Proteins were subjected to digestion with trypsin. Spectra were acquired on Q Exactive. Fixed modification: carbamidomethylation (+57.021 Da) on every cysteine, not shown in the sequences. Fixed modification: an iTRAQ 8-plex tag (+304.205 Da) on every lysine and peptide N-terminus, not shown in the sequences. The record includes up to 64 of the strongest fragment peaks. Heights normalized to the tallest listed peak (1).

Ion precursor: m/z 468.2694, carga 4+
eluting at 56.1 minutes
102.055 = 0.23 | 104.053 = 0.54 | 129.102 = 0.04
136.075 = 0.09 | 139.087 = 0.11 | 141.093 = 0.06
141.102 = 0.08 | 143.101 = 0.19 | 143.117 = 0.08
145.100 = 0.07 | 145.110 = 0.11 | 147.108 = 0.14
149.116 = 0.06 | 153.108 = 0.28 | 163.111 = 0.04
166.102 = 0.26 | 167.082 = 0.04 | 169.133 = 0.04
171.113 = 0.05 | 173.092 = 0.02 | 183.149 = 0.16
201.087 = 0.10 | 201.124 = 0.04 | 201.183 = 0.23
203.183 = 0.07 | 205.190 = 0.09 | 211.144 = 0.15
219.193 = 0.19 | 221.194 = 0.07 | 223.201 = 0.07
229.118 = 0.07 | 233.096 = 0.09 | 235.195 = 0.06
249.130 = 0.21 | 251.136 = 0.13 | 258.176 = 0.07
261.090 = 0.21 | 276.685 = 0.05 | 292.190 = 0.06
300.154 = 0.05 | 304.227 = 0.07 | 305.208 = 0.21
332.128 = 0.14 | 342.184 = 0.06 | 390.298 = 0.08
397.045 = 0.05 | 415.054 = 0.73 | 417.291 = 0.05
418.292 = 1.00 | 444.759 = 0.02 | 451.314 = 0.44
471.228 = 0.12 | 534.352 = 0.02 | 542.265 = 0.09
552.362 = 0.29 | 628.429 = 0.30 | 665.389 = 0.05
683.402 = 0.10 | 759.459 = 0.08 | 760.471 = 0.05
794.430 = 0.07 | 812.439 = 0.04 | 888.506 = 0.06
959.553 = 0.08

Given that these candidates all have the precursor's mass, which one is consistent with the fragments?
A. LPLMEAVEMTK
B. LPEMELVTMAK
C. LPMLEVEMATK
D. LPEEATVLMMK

A, sequence LPLMEAVEMTK. b and y ions with a match: 9 for A, 2 for B, 5 for C and 2 for D.

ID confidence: 0.99
Marked peaks:
mz,ion
102.06,imm(E)
104.05,imm(M)
276.69,y2++
300.15,int EAV
305.21,tag ion
332.13,int MEA
342.18,int PLM
390.30,a1
418.29,b1
451.31,y1
534.35,y2-H2O
552.36,y2
628.43,b3
665.39,y3-H2O
683.40,y3
759.46,b4
794.43,y4-H2O
812.44,y4
888.51,b5
959.55,b6